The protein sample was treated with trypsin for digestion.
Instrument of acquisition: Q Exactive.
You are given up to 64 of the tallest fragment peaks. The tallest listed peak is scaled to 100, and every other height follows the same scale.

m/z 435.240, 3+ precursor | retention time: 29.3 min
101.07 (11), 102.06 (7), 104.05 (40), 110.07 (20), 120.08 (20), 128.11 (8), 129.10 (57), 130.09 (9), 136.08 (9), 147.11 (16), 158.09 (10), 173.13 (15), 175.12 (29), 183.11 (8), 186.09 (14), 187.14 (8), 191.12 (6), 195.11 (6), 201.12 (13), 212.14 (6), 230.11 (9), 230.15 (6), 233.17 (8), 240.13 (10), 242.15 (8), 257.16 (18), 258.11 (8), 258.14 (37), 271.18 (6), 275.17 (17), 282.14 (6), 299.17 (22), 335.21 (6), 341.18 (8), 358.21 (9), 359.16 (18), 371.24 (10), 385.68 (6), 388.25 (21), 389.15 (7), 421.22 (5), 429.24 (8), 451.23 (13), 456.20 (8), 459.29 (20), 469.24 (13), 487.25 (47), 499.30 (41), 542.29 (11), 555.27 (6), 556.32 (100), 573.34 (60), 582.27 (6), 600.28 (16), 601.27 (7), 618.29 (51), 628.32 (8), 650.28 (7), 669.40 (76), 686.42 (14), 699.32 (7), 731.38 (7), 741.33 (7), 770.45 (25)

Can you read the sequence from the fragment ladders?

The precursor has m/z 435.240 and charge 3+, which gives a neutral mass of 1302.698 Da.

y series, read from the C-terminus, beginning at water plus a proton (19.018):
y1 147.11: +128.09 = K
y2 275.17: +128.06 = Q
y3 388.25: +113.08 = L/I
y4 459.29: +71.04 = A
y5 573.34: +114.05 = N
y6 686.42: +113.08 = L/I
From the last y ion to the whole peptide (MH+): 617.29 = a stretch that the mass alone does not identify

In the b series, reading runs from the N-terminus and begins at a proton (1.007):
b2 230.15: +229.14 = maybe K + T; order not shown
b3 358.21: +128.06 = Q
b4 487.25: +129.04 = E
b5 618.29: +131.04 = M
b6 731.38: +113.09 = L/I

That gives (229.14 Da)QEMLNALQK; these steps do not settle the rest. L = Leu or Ile.

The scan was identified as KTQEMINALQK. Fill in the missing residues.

Gap 229.14 -> KT (229.143)
Peptide mass: 1302.697 Da (calculated).

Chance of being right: 0.99
Labelled peaks:
147.11  y1
275.17  y2
388.25  y3
459.29  y4
573.34  y5
686.42  y6
230.15  b2
358.21  b3
487.25  b4
618.29  b5
731.38  b6
129.10  y1-H2O
130.09  y1-NH3
257.16  y2-H2O
258.14  y2-NH3
212.14  b2-H2O
341.18  b3-NH3
469.24  b4-H2O
600.28  b5-H2O
601.27  b5-NH3
429.24  prec-H2O 3+
158.09  internal NA-CO
186.09  internal NA
230.11  internal TQ
242.15  internal LQ
258.11  internal QE
299.17  internal INA
359.16  internal TQE
389.15  internal QEM
101.07  imm(Q)
102.06  imm(E)
104.05  imm(M)